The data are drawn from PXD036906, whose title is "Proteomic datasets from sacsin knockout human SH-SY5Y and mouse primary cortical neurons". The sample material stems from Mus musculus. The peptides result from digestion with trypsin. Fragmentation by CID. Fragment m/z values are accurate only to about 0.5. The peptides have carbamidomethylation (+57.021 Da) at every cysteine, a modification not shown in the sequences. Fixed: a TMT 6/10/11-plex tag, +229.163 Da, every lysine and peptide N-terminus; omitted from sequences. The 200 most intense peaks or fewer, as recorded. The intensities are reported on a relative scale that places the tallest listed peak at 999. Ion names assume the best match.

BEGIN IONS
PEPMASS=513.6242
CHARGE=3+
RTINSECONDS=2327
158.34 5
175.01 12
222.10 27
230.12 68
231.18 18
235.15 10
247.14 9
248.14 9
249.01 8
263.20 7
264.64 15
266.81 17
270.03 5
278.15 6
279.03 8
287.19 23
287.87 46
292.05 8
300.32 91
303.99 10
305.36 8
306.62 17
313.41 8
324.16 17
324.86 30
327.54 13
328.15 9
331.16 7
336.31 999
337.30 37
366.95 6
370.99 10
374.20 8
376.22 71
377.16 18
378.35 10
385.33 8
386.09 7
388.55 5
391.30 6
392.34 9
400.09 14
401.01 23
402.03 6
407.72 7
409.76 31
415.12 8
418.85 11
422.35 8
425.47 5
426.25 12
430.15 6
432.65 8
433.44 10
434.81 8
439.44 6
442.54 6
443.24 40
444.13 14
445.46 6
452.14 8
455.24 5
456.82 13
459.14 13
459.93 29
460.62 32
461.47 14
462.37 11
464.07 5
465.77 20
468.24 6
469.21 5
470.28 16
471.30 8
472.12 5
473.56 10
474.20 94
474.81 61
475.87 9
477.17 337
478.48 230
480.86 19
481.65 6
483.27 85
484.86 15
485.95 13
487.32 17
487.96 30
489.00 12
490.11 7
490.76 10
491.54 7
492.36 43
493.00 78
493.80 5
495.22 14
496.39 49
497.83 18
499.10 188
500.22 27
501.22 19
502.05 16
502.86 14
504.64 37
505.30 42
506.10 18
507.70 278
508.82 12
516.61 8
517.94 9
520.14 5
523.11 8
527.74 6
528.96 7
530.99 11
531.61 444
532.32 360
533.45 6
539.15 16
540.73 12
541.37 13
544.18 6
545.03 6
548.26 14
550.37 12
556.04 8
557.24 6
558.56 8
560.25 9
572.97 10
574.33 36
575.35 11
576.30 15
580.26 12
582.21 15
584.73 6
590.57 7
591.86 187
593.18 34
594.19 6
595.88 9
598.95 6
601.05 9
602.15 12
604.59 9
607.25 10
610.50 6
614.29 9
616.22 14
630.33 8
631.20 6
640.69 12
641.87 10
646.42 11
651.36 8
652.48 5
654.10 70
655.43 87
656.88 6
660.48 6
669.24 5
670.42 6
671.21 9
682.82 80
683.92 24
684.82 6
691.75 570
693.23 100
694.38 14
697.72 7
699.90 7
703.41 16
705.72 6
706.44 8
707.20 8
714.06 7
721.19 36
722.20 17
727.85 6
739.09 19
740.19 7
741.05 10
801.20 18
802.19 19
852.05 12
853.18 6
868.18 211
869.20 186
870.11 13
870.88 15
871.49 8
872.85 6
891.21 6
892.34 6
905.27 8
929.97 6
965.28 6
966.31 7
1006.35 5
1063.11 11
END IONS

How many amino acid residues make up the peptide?
9 residues.

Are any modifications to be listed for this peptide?
Nope.

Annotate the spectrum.
y1 +K = 376.22; y2 +T = 477.17; y4 +ED = 721.19; y5 +F = 868.18; y6^2 +D = 492.36; b1 +G = 287.19; b2 +R = 443.24; b2^2 = 222.10; b4^2 +LD = 336.31; b5^2 +F = 409.76; b6^2 +E = 474.20; b7^2 +D = 531.61; y6-H2O^2 = 483.27; precursor-H2O^3 = 507.70; y1 M+1 = 377.16; b2 M+1 = 444.13; y4 M+1 = 722.20

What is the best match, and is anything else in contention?
* GRLDFEDTK (confidence 99%)

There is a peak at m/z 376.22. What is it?
Ion y1 is the peak at m/z 376.22: the last residue (K), charge 1+.

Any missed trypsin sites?
1, namely after R2.

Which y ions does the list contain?
y1, y2, y4, y5 and y6.

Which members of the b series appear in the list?
b1, b2, b4, b5, b6 and b7.